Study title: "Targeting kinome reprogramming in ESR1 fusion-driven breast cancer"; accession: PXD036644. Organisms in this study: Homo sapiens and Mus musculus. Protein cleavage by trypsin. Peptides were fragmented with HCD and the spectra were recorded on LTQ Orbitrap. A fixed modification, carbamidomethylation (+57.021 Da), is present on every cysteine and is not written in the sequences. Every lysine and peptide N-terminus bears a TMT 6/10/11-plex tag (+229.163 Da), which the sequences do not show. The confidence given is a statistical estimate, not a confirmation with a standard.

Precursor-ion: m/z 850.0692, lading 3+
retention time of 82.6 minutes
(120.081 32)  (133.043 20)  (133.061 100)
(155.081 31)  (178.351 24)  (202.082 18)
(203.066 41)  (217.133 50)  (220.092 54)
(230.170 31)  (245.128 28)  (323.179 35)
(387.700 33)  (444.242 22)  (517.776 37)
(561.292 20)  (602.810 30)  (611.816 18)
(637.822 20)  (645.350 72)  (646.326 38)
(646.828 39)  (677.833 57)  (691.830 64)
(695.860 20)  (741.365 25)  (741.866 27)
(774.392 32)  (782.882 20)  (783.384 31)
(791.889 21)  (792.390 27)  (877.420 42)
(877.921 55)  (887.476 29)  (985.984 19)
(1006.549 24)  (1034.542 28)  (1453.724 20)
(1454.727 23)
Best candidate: RGSDELFSTCVTNGPFIMSSN
Match probability: 0.99
Also possible: n/a
Monoisotopic mass: 2547.1937 Da; Precursor error: -3.1 ppm; Share of listed intensity explained: 81%; Bond coverage: 12 of 20; Taxon: Homo sapiens; Measured neutral mass: 2547.186 Da; Residues the ladder does not order: R1-D4, N13-G14, P15-S19
Ions assigned: imm(F) = 120.081, imm(C(cam)) = 133.043, y1 = 133.061, int. GP = 155.081, y2-H2O = 202.082, y2-NH3 = 203.066, int. PF-CO = 217.133, y2 = 220.092, intact tag = 230.170, int. PF = 245.128, b4++ = 323.179, b5++ = 387.700, b6++ = 444.242, b7++ = 517.776, b8++ = 561.292, b9-H2O++ = 602.810, b9++ = 611.816, b4 = 645.350, b10++ = 691.830, b11++ = 741.365, b11++ iso1 = 741.866, b5 = 774.392, b12-H2O++ = 782.882, b12-H2O++ iso1 = 783.384, b12++ = 791.889, b12++ iso1 = 792.390, b14++ = 877.420, b14++ iso1 = 877.921, b6 = 887.476, a7 = 1006.549, b7 = 1034.542